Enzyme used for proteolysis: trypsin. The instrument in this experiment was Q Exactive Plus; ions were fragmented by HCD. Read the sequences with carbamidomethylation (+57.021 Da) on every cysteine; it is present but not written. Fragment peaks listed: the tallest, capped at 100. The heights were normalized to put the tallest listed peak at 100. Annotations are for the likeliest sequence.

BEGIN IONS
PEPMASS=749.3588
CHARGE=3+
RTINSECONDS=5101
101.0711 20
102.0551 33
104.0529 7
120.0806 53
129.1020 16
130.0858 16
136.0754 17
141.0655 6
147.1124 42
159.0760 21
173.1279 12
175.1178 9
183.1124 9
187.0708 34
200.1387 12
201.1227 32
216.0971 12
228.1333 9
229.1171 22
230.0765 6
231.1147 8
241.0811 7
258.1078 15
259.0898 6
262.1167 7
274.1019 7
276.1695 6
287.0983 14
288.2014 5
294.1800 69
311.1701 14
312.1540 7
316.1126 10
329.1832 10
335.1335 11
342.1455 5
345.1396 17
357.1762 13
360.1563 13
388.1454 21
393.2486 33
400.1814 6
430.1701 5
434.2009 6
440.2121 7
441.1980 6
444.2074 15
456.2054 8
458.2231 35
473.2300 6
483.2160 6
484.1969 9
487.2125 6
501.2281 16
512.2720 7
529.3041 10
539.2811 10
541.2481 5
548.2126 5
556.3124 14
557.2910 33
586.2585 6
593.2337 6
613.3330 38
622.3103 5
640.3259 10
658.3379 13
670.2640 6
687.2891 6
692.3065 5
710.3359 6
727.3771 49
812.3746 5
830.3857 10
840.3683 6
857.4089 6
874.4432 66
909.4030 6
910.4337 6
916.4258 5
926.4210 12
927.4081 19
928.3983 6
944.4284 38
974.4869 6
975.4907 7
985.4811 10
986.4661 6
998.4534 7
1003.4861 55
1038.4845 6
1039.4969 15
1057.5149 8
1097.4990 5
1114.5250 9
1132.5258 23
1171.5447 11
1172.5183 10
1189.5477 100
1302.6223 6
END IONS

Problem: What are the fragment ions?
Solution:
147.1124 → y1+ +K
294.1800 → y2+ +F
393.2486 → y3+ +V
556.3124 → y4+ +Y
613.3330 → y5+ +G
727.3771 → y6+ +N
874.4432 → y7+ +F
1003.4861 → y8+ +E
1132.5258 → y9+ +E
1189.5477 → y10+ +G
1302.6223 → y11+ +L
201.1227 → b2+ +LS
329.1832 → b3+ +Q
458.2231 → b4+ +E
557.2910 → b5+ +V
658.3379 → b6+ +T
830.3857 → b8+ +GD
944.4284 → b9+ +N
1057.5149 → b10+ +L
1114.5250 → b11+ +G
129.1020 → y1-H2O+
130.0858 → y1-NH3+
276.1695 → y2-H2O+
857.4089 → y7-NH3+
985.4811 → y8-H2O+
986.4661 → y8-NH3+
1171.5447 → y10-H2O+
1172.5183 → y10-NH3+
183.1124 → b2-H2O+
311.1701 → b3-H2O+
312.1540 → b3-NH3+
440.2121 → b4-H2O+
441.1980 → b4-NH3+
539.2811 → b5-H2O+
640.3259 → b6-H2O+
812.3746 → b8-H2O+
926.4210 → b9-H2O+
927.4081 → b9-NH3+
1039.4969 → b10-H2O+
1097.4990 → b11-NH3+
173.1279 → a2+
141.0655 → TG-H2O internal
159.0760 → TG internal
187.0708 → GE internal
200.1387 → NL-CO internal
216.0971 → SQ internal
228.1333 → NL internal
229.1171 → EV internal
230.0765 → DN internal
241.0811 → EE-H2O internal
258.1078 → QE internal
259.0898 → EE internal
262.1167 → FN internal
274.1019 → TGD internal
287.0983 → GDN internal
316.1126 → GEE internal
335.1335 → NGY internal
345.1396 → SQE internal
357.1762 → QEV internal
388.1454 → TGDN internal
400.1814 → GDNL internal
434.2009 → NGYV internal
444.2074 → SQEV internal
101.0711 → immonium Q
102.0551 → immonium E
120.0806 → immonium F
136.0754 → immonium Y

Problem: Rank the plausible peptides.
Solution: LSQEVTGDNLGEEFNGYVFK
Confidence: firm, 99%